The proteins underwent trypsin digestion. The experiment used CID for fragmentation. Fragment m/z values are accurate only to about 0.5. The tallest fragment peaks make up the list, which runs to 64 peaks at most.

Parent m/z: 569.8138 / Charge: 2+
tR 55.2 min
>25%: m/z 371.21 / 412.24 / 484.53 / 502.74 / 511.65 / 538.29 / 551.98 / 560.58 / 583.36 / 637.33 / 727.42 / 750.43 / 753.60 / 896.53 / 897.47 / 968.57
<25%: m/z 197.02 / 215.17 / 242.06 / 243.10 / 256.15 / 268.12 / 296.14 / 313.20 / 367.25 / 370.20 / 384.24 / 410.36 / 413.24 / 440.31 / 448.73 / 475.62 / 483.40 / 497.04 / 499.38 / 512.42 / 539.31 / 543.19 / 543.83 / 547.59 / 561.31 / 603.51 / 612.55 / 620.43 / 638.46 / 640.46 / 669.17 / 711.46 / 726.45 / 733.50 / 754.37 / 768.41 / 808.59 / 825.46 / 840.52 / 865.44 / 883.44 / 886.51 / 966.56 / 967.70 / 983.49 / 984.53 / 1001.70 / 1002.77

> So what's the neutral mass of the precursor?
M = (m/z − 1.00728) × 2 = 1137.613 Da.

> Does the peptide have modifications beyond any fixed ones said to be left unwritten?
Yes, the following: a heavy SILAC label on K11.

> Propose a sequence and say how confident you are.
AVAGLSEDQLK(+8)
Confidence: 0.99

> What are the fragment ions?
242.06 (b3); 268.12 (y2); 412.24 (b5); 499.38 (b6); 560.58 (prec-H2O(2+)); 640.46 (y5); 727.42 (y6); 840.52 (y7); 966.56 (b10-H2O); 967.70 (b10-H2O 13C); 968.57 (y9); 984.53 (b10)